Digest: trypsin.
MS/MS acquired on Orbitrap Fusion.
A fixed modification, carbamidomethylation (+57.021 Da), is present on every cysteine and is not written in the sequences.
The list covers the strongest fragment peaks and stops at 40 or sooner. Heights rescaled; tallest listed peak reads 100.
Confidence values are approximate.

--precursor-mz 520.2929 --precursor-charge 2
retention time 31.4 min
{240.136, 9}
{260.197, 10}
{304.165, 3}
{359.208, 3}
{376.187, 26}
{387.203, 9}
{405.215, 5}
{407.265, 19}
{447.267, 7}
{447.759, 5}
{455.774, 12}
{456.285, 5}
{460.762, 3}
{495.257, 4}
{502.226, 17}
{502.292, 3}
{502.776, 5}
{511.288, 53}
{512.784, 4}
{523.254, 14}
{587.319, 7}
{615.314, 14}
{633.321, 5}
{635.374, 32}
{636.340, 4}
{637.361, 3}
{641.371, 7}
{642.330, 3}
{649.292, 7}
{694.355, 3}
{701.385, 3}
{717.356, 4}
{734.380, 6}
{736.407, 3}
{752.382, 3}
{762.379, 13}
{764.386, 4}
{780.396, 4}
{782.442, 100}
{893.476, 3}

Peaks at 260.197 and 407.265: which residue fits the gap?
The distance between the peaks is 147.068, which fits the residue mass of phenylalanine (F), 147.068.

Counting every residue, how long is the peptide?
A total of 8 residues.

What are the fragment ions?
260.197,y2 +IK
407.265,y3 +F
635.374,y5 +DI
782.442,y6 +F
455.774,y7(2+) +K
405.215,b3 +EKF
633.321,b5 +DI
780.396,b6 +F
893.476,b7 +I
447.267,y7-NH3(2+)
240.136,b2-H2O
387.203,b3-H2O
502.226,b4-H2O
615.314,b5-H2O
762.379,b6-H2O
511.288,precursor-H2O(2+)
376.187,int FDI
523.254,int FDIF

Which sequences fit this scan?
EKFDIFIK (99%)